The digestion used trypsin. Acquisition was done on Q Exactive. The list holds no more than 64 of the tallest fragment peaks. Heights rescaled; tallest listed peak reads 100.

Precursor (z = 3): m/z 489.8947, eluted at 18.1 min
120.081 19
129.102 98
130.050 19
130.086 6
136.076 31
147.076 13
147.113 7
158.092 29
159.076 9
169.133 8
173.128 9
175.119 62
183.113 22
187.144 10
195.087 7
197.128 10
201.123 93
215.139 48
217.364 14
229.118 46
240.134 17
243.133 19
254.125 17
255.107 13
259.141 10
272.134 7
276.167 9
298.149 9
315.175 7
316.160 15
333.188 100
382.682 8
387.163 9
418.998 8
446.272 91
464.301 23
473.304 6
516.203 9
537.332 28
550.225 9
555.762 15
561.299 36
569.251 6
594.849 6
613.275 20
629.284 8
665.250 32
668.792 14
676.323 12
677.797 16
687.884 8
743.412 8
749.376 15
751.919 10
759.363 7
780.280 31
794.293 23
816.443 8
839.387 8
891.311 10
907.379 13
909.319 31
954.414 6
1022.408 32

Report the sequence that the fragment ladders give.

Precursor (3+) at m/z 489.8947: neutral mass 1466.662 Da.

y series, read from the C-terminus, starting from water plus a proton (19.018):
y1 175.119: +156.101 = R
y2 276.167: +101.048 = T
y3 333.188: +57.021 = G
y4 446.272: +113.084 = L/I
y5 561.299: +115.027 = D
y6 676.323: +115.024 = D
y7 839.387: +163.064 = Y
y8 954.414: +115.027 = D
Delta (MH+ - last y): 513.26 = a stretch of undetermined residues

Take a proton (1.007) as the start and read the b series from the N-terminus:
b2 243.133: +242.126 = possibly E + L/I, or K + N (order not shown)
b? 629.284: +386.151 = a stretch of undetermined residues
b? 907.379: +278.095 = possibly D + Y, or F + M, or M + M(+15.99) (order not shown)
b? 1022.408: +115.029 = D

Across the two ladders, b 243.133 to the complement of y 954.414: 271.13 = possibly D + R (order not shown)

The steps fix [242.126 Da][271.13 Da]DYDDLGTR, where a mass stands for residues that they leave open. L stands for leucine or isoleucine, which have the same mass.

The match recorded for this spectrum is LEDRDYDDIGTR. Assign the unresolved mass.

LE weighs 242.127, for the gap of 242.126.
DR weighs 271.128, for the gap of 271.13.
Its calculated mass is 1466.664 Da, and the precursor gives 1466.662.

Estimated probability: 99%
What each peak is:
y1 175.119
y2 276.167
y3 333.188
y4 446.272
y5 561.299
y6 676.323
y7 839.387
y8 954.414
y9^2+ 555.762
y10^2+ 613.275
y11^2+ 677.797
b2 243.133
b5 629.284
b7 907.379
b8 1022.408
y1-17 158.092
y2-17 259.141
y3-18 315.175
y3-17 316.160
y11-18^2+ 668.792
a2 215.139
int(GT) 159.076
int(DI-28) 201.123
int(DI) 229.118
int(DR) 272.134
int(DRD) 387.163
int(EDRD) 516.203
int(DRDY) 550.225
immonium Y 136.076